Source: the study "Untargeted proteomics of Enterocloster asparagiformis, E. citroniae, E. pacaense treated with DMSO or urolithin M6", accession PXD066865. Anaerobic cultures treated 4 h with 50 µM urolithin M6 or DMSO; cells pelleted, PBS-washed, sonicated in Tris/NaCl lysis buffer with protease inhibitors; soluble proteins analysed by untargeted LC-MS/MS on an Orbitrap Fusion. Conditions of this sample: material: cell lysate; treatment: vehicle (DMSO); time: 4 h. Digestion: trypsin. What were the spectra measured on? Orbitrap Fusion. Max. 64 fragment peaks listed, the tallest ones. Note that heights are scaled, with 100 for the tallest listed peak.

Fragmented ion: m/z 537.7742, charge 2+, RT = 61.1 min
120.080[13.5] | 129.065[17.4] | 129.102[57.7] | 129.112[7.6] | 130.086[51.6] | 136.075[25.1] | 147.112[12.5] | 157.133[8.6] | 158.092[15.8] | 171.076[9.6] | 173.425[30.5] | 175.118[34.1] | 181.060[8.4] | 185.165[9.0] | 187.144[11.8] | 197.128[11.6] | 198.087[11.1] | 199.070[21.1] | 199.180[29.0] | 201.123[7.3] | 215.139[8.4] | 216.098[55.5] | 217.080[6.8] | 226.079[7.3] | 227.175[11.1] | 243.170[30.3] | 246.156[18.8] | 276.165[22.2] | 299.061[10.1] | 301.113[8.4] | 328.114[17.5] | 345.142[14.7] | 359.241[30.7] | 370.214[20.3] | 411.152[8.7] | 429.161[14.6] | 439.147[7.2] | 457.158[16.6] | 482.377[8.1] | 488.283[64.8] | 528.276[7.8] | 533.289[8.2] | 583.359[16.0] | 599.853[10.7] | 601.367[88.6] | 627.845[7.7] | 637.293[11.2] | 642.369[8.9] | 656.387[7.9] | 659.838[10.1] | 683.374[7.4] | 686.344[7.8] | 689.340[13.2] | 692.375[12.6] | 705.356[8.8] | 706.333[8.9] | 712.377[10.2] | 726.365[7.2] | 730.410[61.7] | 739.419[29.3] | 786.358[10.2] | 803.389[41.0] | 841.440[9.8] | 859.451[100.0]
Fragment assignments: 859.451 [y7]; 601.367 [y5]; 488.283 [y4]; 730.410 [y6]; 216.098 [b2]; 175.118 [y1]; 359.241 [y3]; 199.070 [b2-NH3]; 246.156 [y2]; 328.114 [b3-NH3]; 457.158 [b4-NH3]; 583.359 [y5-H2O]; 158.092 [y1-NH3]; 345.142 [b3]; 198.087 [b2-H2O]; 841.440 [y7-H2O]; 129.112 [imm R]
Putative IDs:
1) TNEELEIAR: 0.99
Modified residues: none | Molecular formula: C44H75N13O18 | Mass error: -1.4 ppm | Intensity explained: 46% | Neutral mass: 1073.534 Da | Order not shown by the fragments: T1-N2